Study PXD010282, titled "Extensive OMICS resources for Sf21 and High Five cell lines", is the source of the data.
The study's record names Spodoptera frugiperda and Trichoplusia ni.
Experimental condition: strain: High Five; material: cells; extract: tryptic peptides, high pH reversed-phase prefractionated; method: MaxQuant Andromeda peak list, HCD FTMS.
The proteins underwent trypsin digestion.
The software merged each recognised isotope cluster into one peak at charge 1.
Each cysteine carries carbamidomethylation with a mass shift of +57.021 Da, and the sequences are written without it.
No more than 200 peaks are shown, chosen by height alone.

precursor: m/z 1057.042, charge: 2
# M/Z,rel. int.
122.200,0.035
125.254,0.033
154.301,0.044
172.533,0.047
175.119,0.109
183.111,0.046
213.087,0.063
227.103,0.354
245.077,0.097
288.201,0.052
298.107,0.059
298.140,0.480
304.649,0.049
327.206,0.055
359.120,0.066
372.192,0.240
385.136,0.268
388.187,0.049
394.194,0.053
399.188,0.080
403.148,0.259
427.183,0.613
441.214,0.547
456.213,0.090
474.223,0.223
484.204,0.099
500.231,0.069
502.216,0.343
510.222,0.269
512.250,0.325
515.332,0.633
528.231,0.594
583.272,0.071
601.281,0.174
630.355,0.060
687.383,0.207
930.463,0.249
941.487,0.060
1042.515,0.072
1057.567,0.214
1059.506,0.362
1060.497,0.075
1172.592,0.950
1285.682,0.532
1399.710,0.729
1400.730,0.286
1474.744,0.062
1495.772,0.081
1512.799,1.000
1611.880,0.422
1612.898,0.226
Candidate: DETGVVINIIENEGN(+0.98)NIIR
Conf.: probable
Mods: deamidation on N15 | Molecular formula: C89H149N25O34 | Calculated mass: 2112.0699 Da | Share of listed intensity explained: 57% | Backbone bonds with an ion: 14 of 18 | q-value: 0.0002 | Observed mass: 2112.069 Da | Order taken from the database: D1-E2, T3-G4, N12-E13, N16-I17
Peak labels: 175.119 (y1), 288.201 (y2), 515.332 (y4), 630.355 (y5), 687.383 (y6), 930.463 (y8), 1059.506 (y9), 1172.592 (y10), 1285.682 (y11), 1399.710 (y12), 1512.799 (y13), 1611.880 (y14), 245.077 (b2), 403.148 (b4), 502.216 (b5), 601.281 (b6), 941.487 (b9), 1495.772 (y13-NH3), 385.136 (b4-H2O), 484.204 (b5-H2O), 583.272 (b6-H2O), 474.223 (a5)